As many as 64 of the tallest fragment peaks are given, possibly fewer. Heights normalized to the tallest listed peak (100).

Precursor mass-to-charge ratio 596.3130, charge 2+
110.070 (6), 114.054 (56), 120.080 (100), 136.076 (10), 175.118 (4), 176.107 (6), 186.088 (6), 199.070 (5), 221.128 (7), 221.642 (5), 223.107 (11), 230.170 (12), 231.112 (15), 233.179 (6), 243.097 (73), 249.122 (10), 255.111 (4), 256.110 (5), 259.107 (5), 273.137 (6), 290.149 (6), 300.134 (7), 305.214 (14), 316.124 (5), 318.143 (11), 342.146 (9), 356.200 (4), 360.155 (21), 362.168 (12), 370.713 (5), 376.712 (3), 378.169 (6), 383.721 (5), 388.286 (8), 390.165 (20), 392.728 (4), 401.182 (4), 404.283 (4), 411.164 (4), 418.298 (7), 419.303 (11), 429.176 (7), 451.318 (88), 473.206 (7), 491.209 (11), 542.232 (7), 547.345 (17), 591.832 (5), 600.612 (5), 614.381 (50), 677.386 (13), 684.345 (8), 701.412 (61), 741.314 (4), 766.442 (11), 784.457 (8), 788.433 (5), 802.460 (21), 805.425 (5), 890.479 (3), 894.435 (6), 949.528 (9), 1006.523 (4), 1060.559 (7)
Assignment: (ac)-AEFTSYK(tmtpro), 99%
Modified residues: acetylation on the N-terminus and a TMTpro tag on K7
Molecular formula: C49[13C]7H83N9[15N]2O17
Error: -2.5 ppm
Matched intensity: 66%
Backbone bonds with an ion: 6 of 6
Taxon: Homo sapiens
Order not shown by the fragments: none
Ions assigned: 120.08 = F immonium | 451.32 = y1+ | 243.10 = b2+ | 701.41 = y3+ | 114.05 = b1+ | 614.38 = y2+ | 802.46 = y4+ | 390.17 = b3+ | 231.11 = internal FT-H2O | 305.21 = whole tag | 362.17 = a3+ | 491.21 = b4+ | 249.12 = internal FT | 136.08 = Y immonium | 949.53 = y5+ | 784.46 = y4-H2O+ | 1060.56 = y6-H2O+ | 221.13 = internal FT-CO | 473.21 = b4-H2O+ | 741.31 = b6+ | 392.73 = y4-H2O++

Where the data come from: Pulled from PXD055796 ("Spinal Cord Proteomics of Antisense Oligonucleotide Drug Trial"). The origin of the sample is Homo sapiens. Sample details: run type: fraction series; material: spinal cord tissue; extract: high-pH reversed-phase peptide fraction; fraction: 56. Protease: trypsin. Data were collected with HCD fragmentation on Orbitrap Astral.